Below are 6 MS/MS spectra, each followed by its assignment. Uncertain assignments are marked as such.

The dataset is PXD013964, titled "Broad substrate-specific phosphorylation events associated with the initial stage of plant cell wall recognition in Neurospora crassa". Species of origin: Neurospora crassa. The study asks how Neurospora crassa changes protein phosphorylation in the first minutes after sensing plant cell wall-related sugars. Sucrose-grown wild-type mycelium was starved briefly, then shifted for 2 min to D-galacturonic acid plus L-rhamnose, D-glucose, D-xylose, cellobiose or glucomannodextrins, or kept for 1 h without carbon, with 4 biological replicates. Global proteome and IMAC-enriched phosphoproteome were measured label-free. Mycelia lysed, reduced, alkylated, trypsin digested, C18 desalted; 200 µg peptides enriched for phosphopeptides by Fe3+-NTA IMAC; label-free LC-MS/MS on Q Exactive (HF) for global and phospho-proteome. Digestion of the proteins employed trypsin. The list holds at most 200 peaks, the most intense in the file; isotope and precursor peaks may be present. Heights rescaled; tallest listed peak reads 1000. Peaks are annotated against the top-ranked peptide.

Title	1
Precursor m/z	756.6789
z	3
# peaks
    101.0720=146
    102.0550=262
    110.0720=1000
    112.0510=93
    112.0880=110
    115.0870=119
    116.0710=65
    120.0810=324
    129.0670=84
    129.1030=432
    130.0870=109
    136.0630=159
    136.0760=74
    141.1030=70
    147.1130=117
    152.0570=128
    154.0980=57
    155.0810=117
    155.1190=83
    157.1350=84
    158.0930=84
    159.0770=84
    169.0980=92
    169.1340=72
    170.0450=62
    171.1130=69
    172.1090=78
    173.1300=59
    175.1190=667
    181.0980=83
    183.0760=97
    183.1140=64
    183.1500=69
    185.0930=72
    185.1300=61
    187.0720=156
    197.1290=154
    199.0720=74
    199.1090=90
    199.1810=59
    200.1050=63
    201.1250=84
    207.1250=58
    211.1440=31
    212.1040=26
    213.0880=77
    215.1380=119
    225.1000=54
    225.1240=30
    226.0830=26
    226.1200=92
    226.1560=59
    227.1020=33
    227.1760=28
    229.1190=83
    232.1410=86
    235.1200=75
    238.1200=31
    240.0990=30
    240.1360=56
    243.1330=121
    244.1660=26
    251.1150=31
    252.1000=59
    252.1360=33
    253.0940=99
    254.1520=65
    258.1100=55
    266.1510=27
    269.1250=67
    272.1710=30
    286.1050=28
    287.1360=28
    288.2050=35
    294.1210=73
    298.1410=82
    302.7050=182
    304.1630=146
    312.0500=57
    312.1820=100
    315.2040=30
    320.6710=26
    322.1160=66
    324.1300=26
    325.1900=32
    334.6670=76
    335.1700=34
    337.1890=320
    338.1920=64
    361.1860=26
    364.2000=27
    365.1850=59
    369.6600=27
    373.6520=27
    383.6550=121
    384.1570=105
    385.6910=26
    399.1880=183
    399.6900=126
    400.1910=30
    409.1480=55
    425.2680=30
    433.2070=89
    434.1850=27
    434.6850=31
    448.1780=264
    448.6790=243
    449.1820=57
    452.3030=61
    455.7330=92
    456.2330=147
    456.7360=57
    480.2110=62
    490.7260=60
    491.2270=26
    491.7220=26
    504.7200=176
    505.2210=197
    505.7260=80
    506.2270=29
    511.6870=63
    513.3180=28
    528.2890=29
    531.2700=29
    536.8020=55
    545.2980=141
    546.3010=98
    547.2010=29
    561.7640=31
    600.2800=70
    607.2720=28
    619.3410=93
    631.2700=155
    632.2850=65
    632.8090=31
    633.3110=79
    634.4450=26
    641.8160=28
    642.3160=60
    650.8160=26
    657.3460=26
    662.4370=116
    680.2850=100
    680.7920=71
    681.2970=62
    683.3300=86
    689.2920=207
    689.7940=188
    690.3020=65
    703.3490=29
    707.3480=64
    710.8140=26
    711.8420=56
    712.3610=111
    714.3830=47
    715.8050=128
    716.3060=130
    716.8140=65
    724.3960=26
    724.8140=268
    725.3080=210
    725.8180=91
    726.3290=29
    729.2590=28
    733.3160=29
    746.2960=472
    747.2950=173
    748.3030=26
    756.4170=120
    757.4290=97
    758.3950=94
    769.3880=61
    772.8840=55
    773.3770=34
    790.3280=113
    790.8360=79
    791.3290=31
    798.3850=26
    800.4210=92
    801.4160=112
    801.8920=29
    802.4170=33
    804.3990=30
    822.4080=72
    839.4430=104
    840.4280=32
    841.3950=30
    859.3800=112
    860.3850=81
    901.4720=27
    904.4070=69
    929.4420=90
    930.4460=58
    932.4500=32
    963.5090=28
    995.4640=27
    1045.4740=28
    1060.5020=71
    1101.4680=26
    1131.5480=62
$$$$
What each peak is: 175.1190 (y1) | 312.1820 (y2) | 434.1850 (y6 2+) | 490.7260 (y7 2+) | 199.1090 (b2) | 158.0930 (y1-NH3) | 769.3880 (y6-H3PO4) | 181.0980 (b2-H2O) | 929.4420 (b17-H3PO4 2+) | 171.1130 (a2) | 102.0550 (E immonium) | 110.0720 (H immonium) | 112.0880 (R-NH3 immonium) | 434.6850 (y6 2+ isotope) | 491.2270 (y7 2+ isotope)
Sequence: TPNSTKRNN[+0.9840]GESLNT[+79.9663]IM[+15.9949]HR as its M+1 isotope
Confidence in the match: 15%
Next best: TPNSTKRN[+0.9840]NGESLNT[+79.9663]IM[+15.9949]HR as its M+1 isotope 10%; FFY[+79.9663]ENEVVKTGQYRDHR 5%

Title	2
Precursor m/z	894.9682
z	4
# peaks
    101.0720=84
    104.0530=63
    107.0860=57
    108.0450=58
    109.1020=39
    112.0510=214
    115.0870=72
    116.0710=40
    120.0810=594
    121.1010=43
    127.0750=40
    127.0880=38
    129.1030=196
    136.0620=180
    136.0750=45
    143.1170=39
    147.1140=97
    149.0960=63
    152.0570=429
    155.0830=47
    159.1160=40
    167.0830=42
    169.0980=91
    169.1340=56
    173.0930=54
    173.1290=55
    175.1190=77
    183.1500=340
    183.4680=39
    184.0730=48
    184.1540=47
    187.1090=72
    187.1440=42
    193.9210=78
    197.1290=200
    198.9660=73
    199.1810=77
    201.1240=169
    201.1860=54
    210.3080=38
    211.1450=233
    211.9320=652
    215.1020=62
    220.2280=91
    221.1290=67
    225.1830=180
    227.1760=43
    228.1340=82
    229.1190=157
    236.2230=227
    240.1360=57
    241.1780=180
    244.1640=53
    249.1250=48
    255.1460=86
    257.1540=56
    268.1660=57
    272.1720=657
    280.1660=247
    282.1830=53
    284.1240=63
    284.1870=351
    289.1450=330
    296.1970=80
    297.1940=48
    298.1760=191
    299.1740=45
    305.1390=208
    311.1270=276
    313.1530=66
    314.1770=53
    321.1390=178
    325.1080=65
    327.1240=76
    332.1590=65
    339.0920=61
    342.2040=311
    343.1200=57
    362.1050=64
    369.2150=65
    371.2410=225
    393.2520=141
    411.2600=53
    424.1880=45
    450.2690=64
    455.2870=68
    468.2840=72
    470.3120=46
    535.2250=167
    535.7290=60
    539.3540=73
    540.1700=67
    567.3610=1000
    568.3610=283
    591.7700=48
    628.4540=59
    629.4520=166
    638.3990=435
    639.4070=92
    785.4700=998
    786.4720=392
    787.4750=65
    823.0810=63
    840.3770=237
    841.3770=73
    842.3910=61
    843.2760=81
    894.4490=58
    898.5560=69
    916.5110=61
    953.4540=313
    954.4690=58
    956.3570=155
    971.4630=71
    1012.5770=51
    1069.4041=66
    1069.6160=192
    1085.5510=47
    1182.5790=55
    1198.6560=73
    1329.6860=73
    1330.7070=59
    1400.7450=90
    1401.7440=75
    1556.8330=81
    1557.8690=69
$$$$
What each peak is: 175.1190 (y1) | 272.1720 (y2) | 371.2410 (y3) | 470.3120 (y4) | 567.3610 (y5) | 284.1870 (y5 2+) | 638.3990 (y6) | 785.4700 (y7) | 898.5560 (y8) | 1012.5770 (y9) | 1069.6160 (y10) | 1198.6560 (y11) | 1329.6860 (y12) | 1400.7450 (y13) | 1556.8330 (y15) | 173.0930 (b2) | 540.1700 (b5) | 843.2760 (b8) | 956.3570 (b9) | 255.1460 (y2-NH3) | 155.0830 (b2-H2O) | 313.1530 (b4-H3PO4) | 971.4630 (b10-H3PO4) | 228.1340 (int. GVA) | 268.1660 (int. APV) | 280.1660 (int. PLS-H2O) | 296.1970 (int. VVP) | 298.1760 (int. PLS) | 342.2040 (int. DLL) | 393.2520 (int. PVVP) | 411.2600 (int. PLSL) | 455.2870 (int. DLLL) | 468.2840 (int. PLSLG) | 104.0530 (M immonium) | 120.0810 (F immonium) | 568.3610 (y5 isotope) | 639.4070 (y6 isotope) | 786.4720 (y7 isotope) | 787.4750 (y7 2nd isotope) | 1401.7440 (y13 isotope)
Sequence: ATS[+79.9663]AETSDLLLLDVVPLSLGVAMEGNIFAPVVPR as its M+2 isotope
Confidence in the match: 75%
Next best: AT[+79.9663]SAETSDLLLLDVVPLSLGVAMEGNIFAPVVPR as its M+2 isotope 10%; ATSAETS[+79.9663]DLLLLDVVPLSLGVAMEGNIFAPVVPR as its M+2 isotope 5%; ATSAET[+79.9663]SDLLLLDVVPLSLGVAMEGNIFAPVVPR as its M+2 isotope 5%
The peaks do not settle the modification site.

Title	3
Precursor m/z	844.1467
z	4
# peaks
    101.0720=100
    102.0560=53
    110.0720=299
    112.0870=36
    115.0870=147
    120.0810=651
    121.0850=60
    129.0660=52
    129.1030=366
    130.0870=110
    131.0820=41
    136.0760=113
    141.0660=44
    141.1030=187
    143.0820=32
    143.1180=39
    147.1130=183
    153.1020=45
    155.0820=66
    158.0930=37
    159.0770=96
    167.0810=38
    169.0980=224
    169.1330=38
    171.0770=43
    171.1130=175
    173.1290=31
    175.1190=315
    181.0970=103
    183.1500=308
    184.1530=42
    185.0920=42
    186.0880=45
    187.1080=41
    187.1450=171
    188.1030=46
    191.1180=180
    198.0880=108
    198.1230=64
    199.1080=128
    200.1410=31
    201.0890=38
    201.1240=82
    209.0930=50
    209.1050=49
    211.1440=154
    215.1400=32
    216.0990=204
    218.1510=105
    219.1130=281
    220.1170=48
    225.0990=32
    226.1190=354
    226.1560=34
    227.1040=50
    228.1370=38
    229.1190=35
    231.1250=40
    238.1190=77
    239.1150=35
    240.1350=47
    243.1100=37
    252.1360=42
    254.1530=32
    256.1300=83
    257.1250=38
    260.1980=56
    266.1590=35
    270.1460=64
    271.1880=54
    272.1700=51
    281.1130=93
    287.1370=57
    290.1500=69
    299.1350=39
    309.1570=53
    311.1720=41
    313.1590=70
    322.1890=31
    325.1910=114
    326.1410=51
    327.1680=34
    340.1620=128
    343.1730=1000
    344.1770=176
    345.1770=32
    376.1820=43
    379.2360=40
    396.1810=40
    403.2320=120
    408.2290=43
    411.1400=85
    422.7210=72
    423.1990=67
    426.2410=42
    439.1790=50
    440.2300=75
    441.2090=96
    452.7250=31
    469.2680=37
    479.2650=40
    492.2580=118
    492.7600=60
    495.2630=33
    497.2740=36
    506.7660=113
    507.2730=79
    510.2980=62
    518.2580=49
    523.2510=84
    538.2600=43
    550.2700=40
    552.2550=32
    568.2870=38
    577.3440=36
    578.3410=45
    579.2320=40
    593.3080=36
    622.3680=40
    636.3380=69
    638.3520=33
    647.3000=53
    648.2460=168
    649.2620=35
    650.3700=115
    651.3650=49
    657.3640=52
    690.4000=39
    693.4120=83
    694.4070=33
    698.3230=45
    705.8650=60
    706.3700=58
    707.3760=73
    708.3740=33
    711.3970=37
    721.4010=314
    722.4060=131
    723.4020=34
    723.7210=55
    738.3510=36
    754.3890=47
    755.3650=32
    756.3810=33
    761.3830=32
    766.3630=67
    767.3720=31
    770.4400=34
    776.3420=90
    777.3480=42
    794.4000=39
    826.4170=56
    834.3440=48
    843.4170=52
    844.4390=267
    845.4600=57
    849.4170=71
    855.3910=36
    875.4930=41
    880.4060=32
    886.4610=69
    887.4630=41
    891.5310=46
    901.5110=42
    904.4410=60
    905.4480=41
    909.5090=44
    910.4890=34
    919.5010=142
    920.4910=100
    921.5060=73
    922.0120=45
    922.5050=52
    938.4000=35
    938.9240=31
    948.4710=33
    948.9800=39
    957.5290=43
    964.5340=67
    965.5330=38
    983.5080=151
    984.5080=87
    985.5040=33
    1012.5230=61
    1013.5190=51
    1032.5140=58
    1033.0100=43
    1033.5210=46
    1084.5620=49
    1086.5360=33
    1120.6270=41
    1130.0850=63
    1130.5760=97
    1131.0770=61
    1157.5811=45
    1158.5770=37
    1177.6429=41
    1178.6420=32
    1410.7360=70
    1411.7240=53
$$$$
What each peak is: 147.1130 (y1) | 260.1980 (y2) | 510.2980 (y4) | 657.3640 (y5) | 770.4400 (y6) | 964.5340 (y8) | 1120.6270 (y10) | 1177.6429 (y11) | 948.4710 (y18 2+) | 1032.5140 (y20 2+) | 411.1400 (b3) | 579.2320 (b5) | 834.3440 (b8) | 129.1030 (y1-H2O) | 130.0870 (y1-NH3) | 313.1590 (b3-H3PO4) | 281.1130 (b5-H2O 2+) | 568.2870 (b6-H3PO4) | 648.2460 (b6-H2O) | 101.0720 (Q immonium) | 102.0560 (E immonium) | 110.0720 (H immonium) | 112.0870 (R-NH3 immonium) | 120.0810 (F immonium) | 136.0760 (Y immonium) | 121.0850 (F immonium isotope) | 948.9800 (y18 2+ isotope) | 965.5330 (y8 isotope) | 1033.0100 (y20 2+ isotope) | 1178.6420 (y11 isotope)
Sequence: SRS[+79.9663]PASPAGTGTGTPASSATDEQGGVGHLFSYLK as its M+2 isotope
Confidence in the match: 30%
Next best: S[+79.9663]RSPASPAGTGTGTPASSATDEQGGVGHLFSYLK as its M+2 isotope 25%
The peaks do not settle the modification site.

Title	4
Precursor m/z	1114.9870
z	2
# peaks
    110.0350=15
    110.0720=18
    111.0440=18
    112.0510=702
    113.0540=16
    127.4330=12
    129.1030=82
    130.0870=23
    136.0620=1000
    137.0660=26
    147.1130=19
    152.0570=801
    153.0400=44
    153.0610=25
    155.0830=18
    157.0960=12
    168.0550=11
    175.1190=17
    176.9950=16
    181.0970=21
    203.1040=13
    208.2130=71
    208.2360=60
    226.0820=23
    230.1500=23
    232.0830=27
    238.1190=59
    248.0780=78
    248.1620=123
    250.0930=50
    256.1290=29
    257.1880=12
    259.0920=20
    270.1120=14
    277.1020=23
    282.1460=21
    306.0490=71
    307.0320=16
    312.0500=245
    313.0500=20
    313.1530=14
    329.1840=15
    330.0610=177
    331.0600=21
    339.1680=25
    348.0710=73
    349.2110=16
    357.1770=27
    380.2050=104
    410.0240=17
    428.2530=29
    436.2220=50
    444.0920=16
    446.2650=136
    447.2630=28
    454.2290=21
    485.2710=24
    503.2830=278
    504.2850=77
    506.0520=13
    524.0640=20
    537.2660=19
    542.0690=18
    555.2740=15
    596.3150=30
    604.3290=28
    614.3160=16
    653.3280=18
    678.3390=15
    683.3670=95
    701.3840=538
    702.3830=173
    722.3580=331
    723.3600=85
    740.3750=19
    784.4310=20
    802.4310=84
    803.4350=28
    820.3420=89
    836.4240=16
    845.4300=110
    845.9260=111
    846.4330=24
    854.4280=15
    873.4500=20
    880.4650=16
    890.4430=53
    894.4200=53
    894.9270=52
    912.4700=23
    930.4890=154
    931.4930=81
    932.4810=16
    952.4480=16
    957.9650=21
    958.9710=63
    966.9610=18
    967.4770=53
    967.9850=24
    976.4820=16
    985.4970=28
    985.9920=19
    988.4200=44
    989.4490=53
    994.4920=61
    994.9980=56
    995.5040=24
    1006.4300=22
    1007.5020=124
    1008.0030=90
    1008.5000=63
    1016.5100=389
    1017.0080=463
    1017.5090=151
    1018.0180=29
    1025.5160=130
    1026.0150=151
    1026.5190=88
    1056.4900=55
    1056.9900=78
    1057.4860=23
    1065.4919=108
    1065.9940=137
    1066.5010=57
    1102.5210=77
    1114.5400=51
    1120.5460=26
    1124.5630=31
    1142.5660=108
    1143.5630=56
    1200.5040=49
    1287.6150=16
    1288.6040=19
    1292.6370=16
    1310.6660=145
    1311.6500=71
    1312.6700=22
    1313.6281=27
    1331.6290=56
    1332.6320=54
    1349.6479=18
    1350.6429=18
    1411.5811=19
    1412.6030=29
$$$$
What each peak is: 147.1130 (y1) | 248.1620 (y2) | 349.2110 (y3) | 446.2650 (y4) | 503.2830 (y5) | 604.3290 (y6) | 701.3840 (y7) | 802.4310 (y8) | 930.4890 (y10) | 1142.5660 (y12) | 1310.6660 (y14) | 894.4200 (y18 2+) | 203.1040 (b2) | 129.1030 (y1-H2O) | 130.0870 (y1-NH3) | 230.1500 (y2-H2O) | 428.2530 (y4-H2O) | 485.2710 (y5-H2O) | 683.3670 (y7-H2O) | 784.4310 (y8-H2O) | 912.4700 (y10-H2O) | 1124.5630 (y12-H2O) | 1292.6370 (y14-H2O) | 845.4300 (y18-H3PO4 2+) | 256.1290 (b3-H2O) | 596.3150 (b6-H3PO4) | 653.3280 (b7-H3PO4) | 820.3420 (b8-H3PO4) | 988.4200 (b10-H3PO4) | 1200.5040 (b12-H3PO4) | 1065.4919 (precursor-H3PO4 2+) | 357.1770 (int. TPTG) | 454.2290 (int. PTGPT) | 555.2740 (int. PTGPTT) | 504.2850 (y5 isotope) | 702.3830 (y7 isotope) | 803.4350 (y8 isotope) | 845.9260 (y18-H3PO4 2+ isotope) | 846.4330 (y18-H3PO4 2+ 2nd isotope) | 894.9270 (y18 2+ isotope) | 931.4930 (y10 isotope) | 1065.9940 (precursor-H3PO4 2+ isotope) | 1066.5010 (precursor-H3PO4 2+ 2nd isotope) | 1143.5630 (y12 isotope)
Sequence: TTAS[+79.9663]PRGS[+79.9663]PAPDGATPTGPTTK as its M+1 isotope
Confidence in the match: 45%
Next best: T[+79.9663]TASPRGS[+79.9663]PAPDGATPTGPTTK as its M+1 isotope 40%; TT[+79.9663]ASPRGS[+79.9663]PAPDGATPTGPTTK as its M+1 isotope 15%
The peaks do not settle the modification site.

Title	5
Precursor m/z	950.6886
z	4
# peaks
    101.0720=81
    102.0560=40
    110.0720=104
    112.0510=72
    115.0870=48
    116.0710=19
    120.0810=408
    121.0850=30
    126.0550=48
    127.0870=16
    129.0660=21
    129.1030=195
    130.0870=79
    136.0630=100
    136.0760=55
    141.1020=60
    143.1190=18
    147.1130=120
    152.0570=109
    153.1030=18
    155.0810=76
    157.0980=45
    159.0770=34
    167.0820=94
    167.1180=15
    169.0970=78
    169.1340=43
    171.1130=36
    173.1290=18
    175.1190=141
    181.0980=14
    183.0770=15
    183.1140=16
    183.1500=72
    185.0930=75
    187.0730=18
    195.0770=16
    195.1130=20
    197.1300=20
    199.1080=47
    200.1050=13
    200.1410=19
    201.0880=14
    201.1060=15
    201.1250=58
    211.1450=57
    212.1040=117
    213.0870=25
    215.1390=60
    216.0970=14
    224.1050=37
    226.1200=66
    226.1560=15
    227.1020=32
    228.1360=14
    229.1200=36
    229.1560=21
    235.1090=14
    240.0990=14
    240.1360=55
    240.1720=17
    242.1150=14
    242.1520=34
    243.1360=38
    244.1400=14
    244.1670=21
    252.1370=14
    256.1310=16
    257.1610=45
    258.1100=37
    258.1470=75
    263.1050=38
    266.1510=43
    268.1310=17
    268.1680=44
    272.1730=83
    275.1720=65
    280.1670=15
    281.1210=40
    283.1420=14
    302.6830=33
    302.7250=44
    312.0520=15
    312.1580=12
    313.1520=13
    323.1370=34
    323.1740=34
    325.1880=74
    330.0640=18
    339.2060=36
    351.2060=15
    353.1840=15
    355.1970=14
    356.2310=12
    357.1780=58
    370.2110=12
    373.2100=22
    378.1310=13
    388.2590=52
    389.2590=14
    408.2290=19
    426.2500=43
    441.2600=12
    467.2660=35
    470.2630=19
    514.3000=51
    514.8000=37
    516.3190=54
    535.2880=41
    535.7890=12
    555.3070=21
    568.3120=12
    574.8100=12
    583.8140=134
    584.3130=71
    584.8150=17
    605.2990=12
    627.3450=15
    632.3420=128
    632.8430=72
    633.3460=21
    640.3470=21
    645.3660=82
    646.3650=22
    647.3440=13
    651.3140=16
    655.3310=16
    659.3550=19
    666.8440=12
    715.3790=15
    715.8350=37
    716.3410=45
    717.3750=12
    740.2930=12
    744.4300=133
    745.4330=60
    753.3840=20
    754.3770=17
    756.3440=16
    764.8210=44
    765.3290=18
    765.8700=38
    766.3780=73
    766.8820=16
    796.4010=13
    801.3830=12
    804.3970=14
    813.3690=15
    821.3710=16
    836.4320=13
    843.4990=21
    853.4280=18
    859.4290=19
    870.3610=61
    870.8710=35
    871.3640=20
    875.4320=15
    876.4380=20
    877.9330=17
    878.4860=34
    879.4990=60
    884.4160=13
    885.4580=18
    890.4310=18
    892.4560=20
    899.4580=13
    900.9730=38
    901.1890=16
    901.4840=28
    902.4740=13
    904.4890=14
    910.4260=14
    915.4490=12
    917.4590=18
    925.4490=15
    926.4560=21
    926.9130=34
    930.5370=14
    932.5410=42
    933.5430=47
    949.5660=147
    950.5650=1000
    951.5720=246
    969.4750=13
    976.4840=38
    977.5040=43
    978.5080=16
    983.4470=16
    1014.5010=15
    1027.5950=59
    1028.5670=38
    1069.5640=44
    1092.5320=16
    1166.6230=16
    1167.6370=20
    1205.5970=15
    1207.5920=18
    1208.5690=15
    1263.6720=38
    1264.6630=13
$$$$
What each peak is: 147.1130 (y1) | 275.1720 (y2) | 388.2590 (y3) | 516.3190 (y4) | 645.3660 (y5) | 744.4300 (y6) | 843.4990 (y7) | 930.5370 (y8) | 1027.5950 (y9) | 514.3000 (y9 2+) | 764.8210 (b13 2+) | 870.3610 (b15 2+) | 926.9130 (b16 2+) | 983.4470 (b17 2+) | 129.1030 (y1-H2O) | 130.0870 (y1-NH3) | 257.1610 (y2-H2O) | 258.1470 (y2-NH3) | 627.3450 (y5-H2O) | 441.2600 (b4-H3PO4) | 555.3070 (b5-H3PO4) | 651.3140 (b12-H3PO4 2+) | 715.8350 (b13-H3PO4 2+) | 821.3710 (b15-H3PO4 2+) | 877.9330 (b16-H3PO4 2+) | 212.1040 (int. GGP) | 224.1050 (int. GPS-H2O) | 242.1150 (int. GPS) | 325.1880 (int. PNL) | 357.1780 (int. VEQ) | 370.2110 (int. QIQ) | 378.1310 (int. DFD) | 470.2630 (int. NLLE) | 101.0720 (Q immonium) | 102.0560 (E immonium) | 120.0810 (F immonium) | 121.0850 (F immonium isotope) | 389.2590 (y3 isotope) | 514.8000 (y9 2+ isotope) | 646.3650 (y5 isotope) | 716.3410 (b13-H3PO4 2+ isotope) | 745.4330 (y6 isotope) | 765.3290 (b13 2+ isotope)
Sequence: S[+79.9663]RKSNPNS[+79.9663]PATVEPNLLEADFDDGGPSVVEQIQK as its M+1 isotope
Confidence in the match: 50%
Next best: SRKS[+79.9663]NPNS[+79.9663]PATVEPNLLEADFDDGGPSVVEQIQK as its M+1 isotope 15%; SRKSNPNS[+79.9663]PAT[+79.9663]VEPNLLEADFDDGGPSVVEQIQK as its M+1 isotope 10%; S[+79.9663]RKSNPNSPAT[+79.9663]VEPNLLEADFDDGGPSVVEQIQK as its M+1 isotope 5%
The peaks do not settle the modification site.

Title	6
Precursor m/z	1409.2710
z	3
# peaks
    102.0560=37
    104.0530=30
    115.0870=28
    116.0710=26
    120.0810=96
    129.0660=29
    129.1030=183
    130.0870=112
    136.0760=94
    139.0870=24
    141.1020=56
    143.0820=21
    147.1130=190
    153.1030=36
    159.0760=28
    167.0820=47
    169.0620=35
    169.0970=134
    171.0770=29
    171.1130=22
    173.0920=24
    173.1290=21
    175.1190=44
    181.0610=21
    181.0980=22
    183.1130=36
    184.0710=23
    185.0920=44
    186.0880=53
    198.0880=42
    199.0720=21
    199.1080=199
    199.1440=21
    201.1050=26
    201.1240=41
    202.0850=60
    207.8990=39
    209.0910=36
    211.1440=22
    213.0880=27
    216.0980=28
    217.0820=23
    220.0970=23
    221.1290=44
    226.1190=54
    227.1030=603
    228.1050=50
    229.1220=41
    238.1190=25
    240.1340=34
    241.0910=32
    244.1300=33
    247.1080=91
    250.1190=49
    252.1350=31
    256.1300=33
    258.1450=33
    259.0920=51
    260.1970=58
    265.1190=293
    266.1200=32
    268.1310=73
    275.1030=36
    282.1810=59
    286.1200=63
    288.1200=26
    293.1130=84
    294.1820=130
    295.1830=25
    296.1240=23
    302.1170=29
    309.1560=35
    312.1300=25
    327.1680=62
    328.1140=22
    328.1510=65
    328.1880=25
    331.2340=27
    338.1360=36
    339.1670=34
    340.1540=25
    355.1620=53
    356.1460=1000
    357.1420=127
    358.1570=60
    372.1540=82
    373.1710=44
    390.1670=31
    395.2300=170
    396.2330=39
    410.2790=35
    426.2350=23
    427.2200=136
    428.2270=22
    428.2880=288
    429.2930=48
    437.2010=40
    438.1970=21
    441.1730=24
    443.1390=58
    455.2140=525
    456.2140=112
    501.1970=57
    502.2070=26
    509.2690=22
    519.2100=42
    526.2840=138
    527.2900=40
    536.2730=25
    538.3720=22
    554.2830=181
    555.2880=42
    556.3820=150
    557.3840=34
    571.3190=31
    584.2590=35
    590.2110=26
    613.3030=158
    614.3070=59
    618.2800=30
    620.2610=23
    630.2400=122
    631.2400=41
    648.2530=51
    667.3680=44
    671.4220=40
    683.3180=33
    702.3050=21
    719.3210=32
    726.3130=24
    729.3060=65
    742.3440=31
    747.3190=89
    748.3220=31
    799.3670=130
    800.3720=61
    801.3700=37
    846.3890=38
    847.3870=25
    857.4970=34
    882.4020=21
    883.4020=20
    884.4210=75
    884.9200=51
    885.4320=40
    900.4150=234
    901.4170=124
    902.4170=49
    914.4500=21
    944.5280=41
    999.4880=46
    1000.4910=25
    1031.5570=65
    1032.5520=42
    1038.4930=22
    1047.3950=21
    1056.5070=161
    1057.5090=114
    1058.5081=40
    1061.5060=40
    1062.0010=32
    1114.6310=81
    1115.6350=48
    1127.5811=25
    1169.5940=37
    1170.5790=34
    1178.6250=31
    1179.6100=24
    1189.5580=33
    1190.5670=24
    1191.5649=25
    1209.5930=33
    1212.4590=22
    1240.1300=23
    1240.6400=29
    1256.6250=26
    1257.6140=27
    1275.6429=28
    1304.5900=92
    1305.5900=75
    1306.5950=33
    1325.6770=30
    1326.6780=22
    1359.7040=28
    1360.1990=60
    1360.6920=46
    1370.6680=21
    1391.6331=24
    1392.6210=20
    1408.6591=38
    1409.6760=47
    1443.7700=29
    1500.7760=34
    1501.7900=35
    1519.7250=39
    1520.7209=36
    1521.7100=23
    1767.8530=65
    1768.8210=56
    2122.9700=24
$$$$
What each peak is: 147.1130 (y1) | 260.1970 (y2) | 331.2340 (y3) | 428.2880 (y4) | 556.3820 (y5) | 857.4970 (y7) | 944.5280 (y8) | 1031.5570 (y9) | 1178.6250 (y10) | 1325.6770 (y11) | 1767.8530 (y15) | 884.4210 (y15 2+) | 1061.5060 (y19 2+) | 293.1130 (b2) | 390.1670 (b3) | 519.2100 (b4) | 648.2530 (b5) | 747.3190 (b6) | 846.3890 (b7) | 129.1030 (y1-H2O) | 130.0870 (y1-NH3) | 410.2790 (y4-H2O) | 275.1030 (b2-H2O) | 372.1540 (b3-H2O) | 501.1970 (b4-H2O) | 630.2400 (b5-H2O) | 729.3060 (b6-H2O) | 102.0560 (a1) | 265.1190 (a2) | 620.2610 (a5) | 226.1190 (int. PAG) | 282.1810 (int. PAI) | 288.1200 (int. DAT) | 328.1140 (int. PDD) | 328.1880 (int. EVV) | 338.1360 (int. PEE-H2O) | 355.1620 (int. PAGE) | 356.1460 (int. PEE) | 443.1390 (int. PDDD) | 455.2140 (int. PEEV) | 554.2830 (int. PEEVV) | 590.2110 (int. PDDDF) | 667.3680 (int. PEEVVI) | 120.0810 (F immonium) | 136.0760 (Y immonium) | 266.1200 (a2 isotope) | 429.2930 (y4 isotope) | 456.2140 (int. PEEV isotope) | 555.2880 (int. PEEVV isotope) | 557.3840 (y5 isotope) | 631.2400 (b5-H2O isotope) | 748.3220 (b6 isotope) | 847.3870 (b7 isotope) | 884.9200 (y15 2+ isotope) | 1032.5520 (y9 isotope) | 1062.0010 (y19 2+ isotope) | 1326.6780 (y11 isotope)
Sequence: EYPEEVVITDGDDATSSNT[+79.9663]PAGEPDDDFFSSWDKPAIK as its M+1 isotope
Confidence in the match: 50%
Next best: EYPEEVVITDGDDATS[+79.9663]SNTPAGEPDDDFFSSWDKPAIK as its M+1 isotope 10%; EYPEEVVITDGDDATSS[+79.9663]NTPAGEPDDDFFSSWDKPAIK as its M+1 isotope 10%; EYPEEVVIT[+79.9663]DGDDATSSNTPAGEPDDDFFSSWDKPAIK as its M+1 isotope 10%
The peaks do not settle the modification site.